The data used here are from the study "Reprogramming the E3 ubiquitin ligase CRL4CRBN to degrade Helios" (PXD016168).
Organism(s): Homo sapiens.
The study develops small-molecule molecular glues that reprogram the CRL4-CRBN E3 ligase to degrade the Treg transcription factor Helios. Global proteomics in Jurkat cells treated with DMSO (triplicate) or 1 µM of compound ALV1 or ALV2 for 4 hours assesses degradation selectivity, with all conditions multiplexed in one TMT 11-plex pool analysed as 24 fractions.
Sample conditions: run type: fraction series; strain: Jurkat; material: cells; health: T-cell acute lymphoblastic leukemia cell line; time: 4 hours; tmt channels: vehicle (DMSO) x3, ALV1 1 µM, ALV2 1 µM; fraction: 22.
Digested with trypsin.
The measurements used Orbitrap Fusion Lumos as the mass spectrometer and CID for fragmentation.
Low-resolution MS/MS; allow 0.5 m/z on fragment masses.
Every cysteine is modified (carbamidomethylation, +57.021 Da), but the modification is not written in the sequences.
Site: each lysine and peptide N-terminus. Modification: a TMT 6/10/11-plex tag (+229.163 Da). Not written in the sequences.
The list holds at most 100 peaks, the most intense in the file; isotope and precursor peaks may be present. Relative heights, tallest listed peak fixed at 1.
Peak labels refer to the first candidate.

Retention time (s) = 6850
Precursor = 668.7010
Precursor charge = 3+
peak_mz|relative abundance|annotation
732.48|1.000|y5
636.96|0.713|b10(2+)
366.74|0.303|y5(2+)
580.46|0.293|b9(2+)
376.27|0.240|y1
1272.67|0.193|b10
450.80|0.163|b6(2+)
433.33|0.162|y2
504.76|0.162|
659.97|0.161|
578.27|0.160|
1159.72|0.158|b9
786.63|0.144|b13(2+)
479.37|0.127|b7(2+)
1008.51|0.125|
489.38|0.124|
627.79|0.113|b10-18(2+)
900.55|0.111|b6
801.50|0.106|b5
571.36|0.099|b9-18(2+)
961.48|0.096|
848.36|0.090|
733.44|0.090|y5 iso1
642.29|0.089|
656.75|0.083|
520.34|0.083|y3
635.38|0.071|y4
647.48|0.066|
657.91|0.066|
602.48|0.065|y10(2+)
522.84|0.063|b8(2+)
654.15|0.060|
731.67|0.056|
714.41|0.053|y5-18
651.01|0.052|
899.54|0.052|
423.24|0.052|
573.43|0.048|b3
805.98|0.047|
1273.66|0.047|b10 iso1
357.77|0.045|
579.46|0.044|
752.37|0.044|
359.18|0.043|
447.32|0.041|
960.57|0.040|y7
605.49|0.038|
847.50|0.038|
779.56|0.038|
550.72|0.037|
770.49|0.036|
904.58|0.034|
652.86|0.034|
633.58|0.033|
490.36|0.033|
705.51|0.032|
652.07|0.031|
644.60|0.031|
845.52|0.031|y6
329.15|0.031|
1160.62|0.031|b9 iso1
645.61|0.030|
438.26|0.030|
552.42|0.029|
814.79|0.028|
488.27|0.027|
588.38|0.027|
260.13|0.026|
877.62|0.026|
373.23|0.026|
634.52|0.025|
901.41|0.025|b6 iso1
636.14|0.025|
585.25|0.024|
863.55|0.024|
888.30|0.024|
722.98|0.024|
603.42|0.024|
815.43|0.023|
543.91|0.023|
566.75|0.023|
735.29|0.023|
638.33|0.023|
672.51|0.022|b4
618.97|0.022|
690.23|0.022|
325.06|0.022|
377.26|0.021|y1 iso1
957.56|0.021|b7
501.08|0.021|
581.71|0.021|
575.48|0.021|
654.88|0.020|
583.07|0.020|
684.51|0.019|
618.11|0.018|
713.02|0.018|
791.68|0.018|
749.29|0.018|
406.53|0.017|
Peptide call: ETIVEVGSDLPDSGK (confidence 99%)
PTMs: only the fixed ones
Molecular formula: C81[13C]8H148N18[15N]2O31
Theoretical neutral mass: 2003.0828 Da
Mass error: -0.8 ppm
Intensity explained: 61%
Backbone bonds with an ion: 12 of 14
Protein match: Histone-lysine N-methyltransferase SETD2 (SETD2, Q9BYW2)
Residues: 927-941
Neutral mass: 2003.081 Da